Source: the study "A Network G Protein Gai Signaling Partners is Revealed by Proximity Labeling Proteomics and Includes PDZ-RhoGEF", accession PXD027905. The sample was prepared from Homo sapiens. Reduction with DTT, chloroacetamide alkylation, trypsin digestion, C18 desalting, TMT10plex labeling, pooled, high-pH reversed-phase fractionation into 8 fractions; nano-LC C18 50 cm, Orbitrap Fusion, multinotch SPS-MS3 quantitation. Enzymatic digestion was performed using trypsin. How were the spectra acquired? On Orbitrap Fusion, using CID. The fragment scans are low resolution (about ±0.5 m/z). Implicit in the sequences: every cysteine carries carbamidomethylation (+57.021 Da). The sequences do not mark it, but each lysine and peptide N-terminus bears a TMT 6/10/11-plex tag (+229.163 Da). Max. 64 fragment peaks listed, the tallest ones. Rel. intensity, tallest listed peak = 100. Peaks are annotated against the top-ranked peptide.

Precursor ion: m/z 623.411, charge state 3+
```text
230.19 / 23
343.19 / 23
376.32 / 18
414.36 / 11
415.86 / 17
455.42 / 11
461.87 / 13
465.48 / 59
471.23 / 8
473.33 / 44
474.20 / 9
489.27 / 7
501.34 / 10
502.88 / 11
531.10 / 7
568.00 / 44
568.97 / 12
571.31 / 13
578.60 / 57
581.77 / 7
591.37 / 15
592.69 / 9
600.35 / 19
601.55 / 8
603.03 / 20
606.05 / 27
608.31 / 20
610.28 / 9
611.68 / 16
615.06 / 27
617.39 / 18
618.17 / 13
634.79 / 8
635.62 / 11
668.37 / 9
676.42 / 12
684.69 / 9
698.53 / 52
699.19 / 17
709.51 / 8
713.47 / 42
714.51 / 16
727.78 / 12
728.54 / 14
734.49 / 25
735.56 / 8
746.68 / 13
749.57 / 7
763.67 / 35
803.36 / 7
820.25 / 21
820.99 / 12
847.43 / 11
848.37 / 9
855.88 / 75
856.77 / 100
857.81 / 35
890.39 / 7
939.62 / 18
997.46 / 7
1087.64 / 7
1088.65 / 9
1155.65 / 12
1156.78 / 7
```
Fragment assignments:
343.19	b1
376.32	y1
414.36	b2
415.86	y3^2
465.48	y4^2
473.33	y2
474.20	y2 iso1
501.34	b3
578.60	y6^2
600.35	b4
617.39	prec-18^3
634.79	y7^2
684.69	y8^2
698.53	b9^2
713.47	b5
714.51	b5 iso1
763.67	y10^2
939.62	b7
1155.65	y6
1156.78	y6 iso1
Plausible peptides:
- LASVLPEVKPK, 0.99
Formula: C79[13C]12H157N16[15N]3O21; Monoisotopic mass: 1867.2115 Da; Explained intensity: 39%; Bond coverage: 9 of 10; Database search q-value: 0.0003; Protein: Histone-lysine N-methyltransferase 2D (KMT2D, O14686); Residues: 3111-3121; Organism: Homo sapiens; Measured neutral mass: 1867.211 Da